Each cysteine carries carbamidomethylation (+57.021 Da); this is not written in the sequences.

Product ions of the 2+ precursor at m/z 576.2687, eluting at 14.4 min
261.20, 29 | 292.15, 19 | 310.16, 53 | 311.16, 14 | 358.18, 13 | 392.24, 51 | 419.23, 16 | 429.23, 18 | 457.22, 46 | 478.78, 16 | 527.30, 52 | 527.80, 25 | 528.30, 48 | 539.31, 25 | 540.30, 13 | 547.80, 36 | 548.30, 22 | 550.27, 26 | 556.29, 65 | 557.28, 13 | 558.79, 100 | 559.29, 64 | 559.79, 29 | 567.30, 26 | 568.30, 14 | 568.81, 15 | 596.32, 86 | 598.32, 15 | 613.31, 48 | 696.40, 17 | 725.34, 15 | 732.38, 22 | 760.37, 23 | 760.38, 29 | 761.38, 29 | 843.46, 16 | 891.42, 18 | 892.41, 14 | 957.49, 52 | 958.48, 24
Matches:
1. GHDFVGFMNK, 99%
Modifications: none; Precursor error: -0.1 ppm; Bonds covered: 8 of 9; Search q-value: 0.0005; Precursor neutral mass: 1150.523 Da; Peptide ends: one end was not made by the enzyme; Order not shown by the fragments: N9-K10
Peaks accounted for: y2 (261.20); y3 (392.24); y4 (539.31); y5 (596.32); y8 (957.49); y9²⁺ (547.80); b3 (310.16); b4 (457.22); b5 (556.29); b6 (613.31); b7 (760.38); b8 (891.42); b3-H2O (292.15); a4 (429.23); a7 (732.38); precursor-H2O²⁺ (567.30); b5 M+1 (557.28); y8 M+1 (958.48)

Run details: The origin of the sample is Saccharomyces cerevisiae. Digestion was done with trypsin. Expect fragment mass errors of up to 0.5 m/z.